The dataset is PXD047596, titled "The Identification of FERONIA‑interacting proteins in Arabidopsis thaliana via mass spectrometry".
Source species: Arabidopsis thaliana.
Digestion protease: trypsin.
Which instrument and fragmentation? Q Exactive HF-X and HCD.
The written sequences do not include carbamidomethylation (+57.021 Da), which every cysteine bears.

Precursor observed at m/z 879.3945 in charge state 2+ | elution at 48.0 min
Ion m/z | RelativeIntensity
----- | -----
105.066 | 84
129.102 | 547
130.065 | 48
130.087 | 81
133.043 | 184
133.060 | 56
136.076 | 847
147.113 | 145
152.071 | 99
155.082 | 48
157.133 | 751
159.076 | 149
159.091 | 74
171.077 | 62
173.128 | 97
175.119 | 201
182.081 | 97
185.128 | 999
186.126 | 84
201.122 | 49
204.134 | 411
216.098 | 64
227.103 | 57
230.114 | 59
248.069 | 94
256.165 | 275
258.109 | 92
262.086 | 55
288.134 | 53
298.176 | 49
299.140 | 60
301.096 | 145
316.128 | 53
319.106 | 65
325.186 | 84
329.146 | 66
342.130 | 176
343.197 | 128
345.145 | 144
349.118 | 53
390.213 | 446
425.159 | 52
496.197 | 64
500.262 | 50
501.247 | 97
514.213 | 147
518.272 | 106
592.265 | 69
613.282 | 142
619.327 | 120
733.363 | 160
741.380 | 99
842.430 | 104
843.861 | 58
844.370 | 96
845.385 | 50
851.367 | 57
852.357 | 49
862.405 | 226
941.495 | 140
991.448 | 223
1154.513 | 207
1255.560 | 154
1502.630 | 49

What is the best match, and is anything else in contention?
1. ALASCTYEENTQWGK, 99%

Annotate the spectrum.
  129.102 y_1-H2O
  130.087 y_1-NH3
  133.043 imm. C(cam)
  136.076 imm. Y
  147.113 y_1
  157.133 a_2
  159.076 int AS
  159.091 imm. W
  185.128 b_2
  204.134 y_2
  216.098 int NT
  230.114 int TQ
  248.069 int SC
  256.165 b_3
  262.086 int CT
  301.096 int ASC-H2O
  319.106 int ASC
  325.186 b_4-H2O
  343.197 b_4
  349.118 int SCT
  390.213 y_3
  500.262 y_4-H2O
  501.247 y_4-NH3
  518.272 y_4
  733.363 y_6
  845.385 y_7-NH3
  862.405 y_7
  991.448 y_8
  1154.513 y_9
  1255.560 y_10
  1502.630 y_12

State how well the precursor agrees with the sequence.
+1.0 ppm, based on a calculated m/z of 879.3936.

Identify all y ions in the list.
y1, y2, y3, y4, y6, y7, y8, y9, y10 and y12.

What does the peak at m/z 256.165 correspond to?
Peak m/z 256.165 -> b_3: the first 3 residues (ALA), charge 1+.

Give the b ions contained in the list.
b2, b3 and b4.